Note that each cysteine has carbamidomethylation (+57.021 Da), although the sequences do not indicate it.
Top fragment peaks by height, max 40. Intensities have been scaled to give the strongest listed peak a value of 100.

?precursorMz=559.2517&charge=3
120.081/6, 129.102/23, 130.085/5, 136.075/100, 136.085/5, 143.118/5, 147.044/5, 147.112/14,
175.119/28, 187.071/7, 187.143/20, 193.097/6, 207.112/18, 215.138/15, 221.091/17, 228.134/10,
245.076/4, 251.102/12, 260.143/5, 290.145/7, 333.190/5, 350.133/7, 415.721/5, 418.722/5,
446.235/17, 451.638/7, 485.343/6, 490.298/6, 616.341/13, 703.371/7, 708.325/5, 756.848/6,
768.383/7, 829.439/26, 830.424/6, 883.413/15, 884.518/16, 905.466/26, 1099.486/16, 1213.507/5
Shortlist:
  YGEINSEDYDNKTK 99%
Molecular formula: C71H106N18O29 | Precursor mass error: -2.4 ppm | Explained intensity: 43% | Bonds covered: 8 of 13 | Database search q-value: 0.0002 | Source protein: Signal recognition particle subunit SRP68 (SRP68, P38687) | Protein's organism: Saccharomyces cerevisiae | Neutral mass: 1674.733 Da | Stretches of unproven order: I4-N5, S6-E7, Y9-D10, N11-T13
Annotated peaks: 129.102 = y1-H2O, 130.085 = y1-NH3, 136.075 = Y immonium, 147.112 = y1, 193.097 = a2, 221.091 = b2, 350.133 = b3, 490.298 = y4, 756.848 = y13(2+), 768.383 = y6, 883.413 = y7, 1099.486 = y9

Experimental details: The specimen is from Saccharomyces cerevisiae. Experimental condition: strain: S288c (ATCC 204508); material: tryptic digest of whole cells with spiked-in protein digests; spike-in mixture: sample 1. Protease for the digest: trypsin. Instrument: Q Exactive; fragmentation: HCD.